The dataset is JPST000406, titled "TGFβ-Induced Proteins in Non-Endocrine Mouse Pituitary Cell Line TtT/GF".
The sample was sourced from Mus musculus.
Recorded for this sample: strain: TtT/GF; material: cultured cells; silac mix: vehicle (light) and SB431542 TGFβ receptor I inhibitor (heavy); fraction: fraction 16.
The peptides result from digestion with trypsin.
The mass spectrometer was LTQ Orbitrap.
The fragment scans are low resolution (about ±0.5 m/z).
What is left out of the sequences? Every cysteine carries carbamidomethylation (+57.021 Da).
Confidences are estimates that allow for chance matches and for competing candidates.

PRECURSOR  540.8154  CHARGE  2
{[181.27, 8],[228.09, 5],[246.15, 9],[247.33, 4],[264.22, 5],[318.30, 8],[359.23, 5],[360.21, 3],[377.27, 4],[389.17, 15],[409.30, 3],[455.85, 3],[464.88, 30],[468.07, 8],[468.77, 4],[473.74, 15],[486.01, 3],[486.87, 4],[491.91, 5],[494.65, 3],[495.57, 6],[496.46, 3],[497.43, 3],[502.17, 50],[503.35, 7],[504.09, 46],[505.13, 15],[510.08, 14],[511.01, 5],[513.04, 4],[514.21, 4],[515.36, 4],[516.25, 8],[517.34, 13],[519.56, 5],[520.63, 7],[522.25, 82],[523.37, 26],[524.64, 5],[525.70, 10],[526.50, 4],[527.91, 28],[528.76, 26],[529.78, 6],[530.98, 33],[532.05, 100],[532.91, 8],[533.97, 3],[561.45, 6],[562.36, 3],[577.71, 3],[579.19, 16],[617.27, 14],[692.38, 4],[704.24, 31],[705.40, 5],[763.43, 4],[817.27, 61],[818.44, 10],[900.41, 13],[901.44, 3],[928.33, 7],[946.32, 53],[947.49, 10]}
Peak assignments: y3 389.17, y4 502.17, y5 617.27, y6 704.24, y7 817.27, y8 946.32, y8^2 473.74, b3 377.27, b5 579.19, b6 692.38, b7 763.43, b8 900.41, y8-H2O 928.33, b2-H2O 246.15, b3-H2O 359.23, precursor-H2O^2 532.05, y4+i 503.35, y6+i 705.40, y7+i 818.44, b8+i 901.44, y8+i 947.49
Rank 1: K(+6.02)ELSDIAHR(+6.02), 99%
Modifications: a heavy SILAC label on K1 and a heavy SILAC label on R9
Molecular formula: C33[13C]12H77N15O15
Theoretical neutral mass: 1079.6126 Da
Mass error: +3.4 ppm
Share of listed intensity explained: 48%
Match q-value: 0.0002
Precursor neutral mass: 1079.616 Da
Residues the ladder does not order: none